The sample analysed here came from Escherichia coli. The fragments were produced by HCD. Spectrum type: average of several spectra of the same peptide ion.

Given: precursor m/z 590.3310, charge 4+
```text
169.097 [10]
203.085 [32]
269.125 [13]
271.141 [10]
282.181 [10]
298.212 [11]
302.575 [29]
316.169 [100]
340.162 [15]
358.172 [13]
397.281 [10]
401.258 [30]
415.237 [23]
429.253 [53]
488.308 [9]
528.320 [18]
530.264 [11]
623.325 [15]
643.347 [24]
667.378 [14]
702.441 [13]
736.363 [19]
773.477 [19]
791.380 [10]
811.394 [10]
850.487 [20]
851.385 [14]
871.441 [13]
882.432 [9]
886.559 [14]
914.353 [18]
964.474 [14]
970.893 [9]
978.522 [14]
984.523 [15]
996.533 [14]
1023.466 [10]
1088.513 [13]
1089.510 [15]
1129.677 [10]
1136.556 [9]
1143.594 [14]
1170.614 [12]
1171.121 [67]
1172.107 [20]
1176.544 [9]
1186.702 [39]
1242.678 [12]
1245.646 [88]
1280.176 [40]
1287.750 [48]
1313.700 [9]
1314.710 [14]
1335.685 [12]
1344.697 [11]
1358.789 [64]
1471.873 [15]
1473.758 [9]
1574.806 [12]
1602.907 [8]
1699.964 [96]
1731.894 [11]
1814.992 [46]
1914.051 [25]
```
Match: MALIVDPM(ox)LATGGSVIATIDLLK, probability 0.99
Modifications: oxidation on M8
Explained intensity: 37%
Source protein: Uracil phosphoribosyltransferase (upp, P0A8F0)
Matched peaks:
  203.085 b2
  298.212 int(ALI)
  316.169 b3
  397.281 int(ALIV)
  401.258 a4
  429.253 b4
  488.308 y4
  528.320 b5
  530.264 int(PM(ox)LAT)
  643.347 b6
  702.441 y6
  773.477 y7
  886.559 y8
  1129.677 y11
  1186.702 y12
  1287.750 y13
  1358.789 y14
  1471.873 y15